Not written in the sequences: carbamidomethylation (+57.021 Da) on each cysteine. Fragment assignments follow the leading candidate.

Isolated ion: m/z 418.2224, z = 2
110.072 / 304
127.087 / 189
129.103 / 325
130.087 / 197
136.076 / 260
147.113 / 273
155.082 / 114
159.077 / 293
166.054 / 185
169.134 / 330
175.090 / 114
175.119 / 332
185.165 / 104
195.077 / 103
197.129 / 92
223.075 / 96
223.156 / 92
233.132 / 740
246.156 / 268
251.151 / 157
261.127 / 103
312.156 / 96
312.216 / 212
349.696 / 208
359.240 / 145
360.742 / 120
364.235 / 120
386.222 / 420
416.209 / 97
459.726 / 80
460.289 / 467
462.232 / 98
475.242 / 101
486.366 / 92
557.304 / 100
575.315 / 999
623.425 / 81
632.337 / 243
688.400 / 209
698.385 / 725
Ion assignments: {"y1": 175.119, "b2-CH4SO": 197.129, "a2": 233.132, "y2": 246.156, "b2": 261.127, "b3-CH4SO": 312.156, "y3": 359.240, "precursor-CH4SO²⁺": 386.222, "y4": 460.289, "y5-H2O": 557.304, "y5": 575.315, "y6": 688.400}
Likeliest peptide: M(ox)LDTIAR
Probability correct: 99%
Could also be: -
Mods: oxidation on M1; Monoisotopic mass: 834.4269 Da; Mass error: +4.0 ppm; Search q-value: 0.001; Order not fixed by the main ion series: none

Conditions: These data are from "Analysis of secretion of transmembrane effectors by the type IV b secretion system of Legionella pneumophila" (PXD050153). Derived from Legionella pneumophila. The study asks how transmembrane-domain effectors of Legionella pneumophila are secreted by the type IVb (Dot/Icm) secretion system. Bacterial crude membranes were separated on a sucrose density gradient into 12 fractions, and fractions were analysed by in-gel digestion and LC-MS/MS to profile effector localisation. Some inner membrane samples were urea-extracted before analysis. The digestion used trypsin. How were the spectra acquired? On Q Exactive, using HCD.